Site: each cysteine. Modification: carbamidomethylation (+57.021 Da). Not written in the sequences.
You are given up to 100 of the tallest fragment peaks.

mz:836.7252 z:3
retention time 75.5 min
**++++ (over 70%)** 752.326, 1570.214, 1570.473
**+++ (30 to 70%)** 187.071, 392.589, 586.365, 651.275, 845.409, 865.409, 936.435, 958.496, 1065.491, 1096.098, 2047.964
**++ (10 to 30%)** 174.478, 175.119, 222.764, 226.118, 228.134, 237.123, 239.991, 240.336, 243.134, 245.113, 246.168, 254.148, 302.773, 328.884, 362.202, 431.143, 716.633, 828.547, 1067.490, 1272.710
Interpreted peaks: 237.123 y4-18^2, 362.202 y3, 651.275 y5, 752.326 y6, 845.409 b7, 865.409 y7, 936.435 y8, 958.496 b8, 1065.491 y9
Candidates, best first: {"VM(+15.99)EEINLLGEGIEEAITCEQSK": "very likely"}
Modified residues: oxidation on M2
Monoisotopic mass: 2507.1771 Da
Precursor error: -9.3 ppm
Explained intensity: 32%
Bond coverage: 8 of 21
Species: Schistosoma mansoni
Observed mass: 2507.154 Da
Order not fixed by the main ion series: V1-L7, G9-E13, C18-E19, Q20-K22

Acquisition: Taxonomy: Schistosoma mansoni. The sample: material: esophageal fragment; time: adult, 45 days after mouse infection. The proteins had been digested by trypsin.